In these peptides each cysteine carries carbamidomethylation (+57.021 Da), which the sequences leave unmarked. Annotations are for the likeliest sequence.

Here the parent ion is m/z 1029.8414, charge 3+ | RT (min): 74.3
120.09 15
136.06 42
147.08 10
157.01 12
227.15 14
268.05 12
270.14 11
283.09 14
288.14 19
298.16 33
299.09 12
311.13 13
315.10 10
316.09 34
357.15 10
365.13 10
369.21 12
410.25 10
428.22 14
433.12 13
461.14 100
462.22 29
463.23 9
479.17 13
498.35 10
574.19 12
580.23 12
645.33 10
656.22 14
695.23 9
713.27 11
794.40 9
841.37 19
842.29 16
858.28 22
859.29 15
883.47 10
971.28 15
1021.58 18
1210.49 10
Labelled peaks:
| m/z | ion |
|---|---|
| 147.08 | y1 |
| 461.14 | y4 |
| 574.19 | y5 |
| 645.33 | y6 |
| 841.37 | y8 |
| 357.15 | b3 |
| 713.27 | b7 |
| 883.47 | b9 |
| 580.23 | b6-H2O |
| 695.23 | b7-H2O |
| 794.40 | b8-H2O |
| 120.09 | imm(F) |
| 136.06 | imm(Y) |
| 462.22 | y4 isotope |
Sequences that fit:
- LSRPGSDVALDAQFYEEPEAAPVAIPCGK, high, 90%
Modified residues: only the fixed ones
Molecular formula: C136H211N35O45S
Theoretical neutral mass: 3086.5019 Da
Intensity explained: 44%
Bond coverage: 8 of 28
Precursor neutral mass: 3086.502 Da

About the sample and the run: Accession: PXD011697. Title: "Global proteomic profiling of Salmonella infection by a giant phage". The sample was taken from Salmonella phage SPN3US. Experimental condition: material: cells; medium: M9CA medium with glucose. Protease for the digest: trypsin. Mass spectrometer used: Orbitrap Fusion Lumos. Fragment m/z values are accurate only to about 0.5.